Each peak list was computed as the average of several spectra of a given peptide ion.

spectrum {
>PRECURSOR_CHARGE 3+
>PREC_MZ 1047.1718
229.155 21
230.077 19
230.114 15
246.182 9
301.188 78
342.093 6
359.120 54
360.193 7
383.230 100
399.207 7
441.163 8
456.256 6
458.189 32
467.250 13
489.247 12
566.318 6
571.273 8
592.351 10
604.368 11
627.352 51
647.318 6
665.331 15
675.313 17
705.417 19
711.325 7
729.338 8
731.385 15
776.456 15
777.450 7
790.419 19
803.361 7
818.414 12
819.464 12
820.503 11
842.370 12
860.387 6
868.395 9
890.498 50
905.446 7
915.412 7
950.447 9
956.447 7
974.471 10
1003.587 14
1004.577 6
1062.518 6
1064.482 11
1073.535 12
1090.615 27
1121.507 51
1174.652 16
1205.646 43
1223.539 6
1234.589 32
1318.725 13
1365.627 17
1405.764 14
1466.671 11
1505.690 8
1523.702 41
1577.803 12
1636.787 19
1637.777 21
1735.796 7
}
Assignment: ILYC(cam)LNP(ox)RDNEVLGTMIGNFQGEGMPGK 55%; else ILYC(cam)LNPRDNEVLGTM(ox)IGNFQGEGMPGK 35%
The peaks do not settle the modification site.
Protein: Uronate isomerase (uxaC, P0A8G3); Position in protein: 347-374; Taxon: Escherichia coli
Identified fragments under the best match:
- y3, 301.188
- y5, 489.247
- y7, 675.313
- y8, 803.361
- y9, 950.447
- y10, 1064.482
- y11, 1121.507
- y12, 1234.589
- y13, 1365.627
- y14, 1466.671
- y15, 1523.702
- y16, 1636.787
- y15-18, 1505.690
- internal DNE, 359.120
- internal DNEV, 458.189
- y16 13C, 1637.777

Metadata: The analysed material came from Escherichia coli. Tandem mass spectra were obtained by HCD.